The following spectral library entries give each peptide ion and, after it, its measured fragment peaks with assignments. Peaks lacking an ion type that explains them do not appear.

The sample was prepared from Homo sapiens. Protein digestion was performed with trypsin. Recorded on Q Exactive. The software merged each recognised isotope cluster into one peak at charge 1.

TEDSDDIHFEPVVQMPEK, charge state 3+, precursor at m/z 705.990
147.112  633 = y1
203.102  5251 = a2
231.096  2858 = b2
258.143  289 = y2-H2O
346.124  342 = b3
373.207  3502 = y3
414.175  282 = int. HFE
433.120  641 = int. DSDD
504.246  875 = y4
632.310  539 = y5
727.378  613 = y12^2
731.377  713 = y6
842.407  196 = y14^2
885.915  581 = y15^2
927.492  2950 = y8
934.927  256 = y16-NH3^2
999.445  205 = y17-NH3^2
1056.536  1602 = y9
1203.609  1182 = y10
1340.669  692 = y11
1885.860  10000 = y16
2014.903  1850 = y17
Conf.: 0.99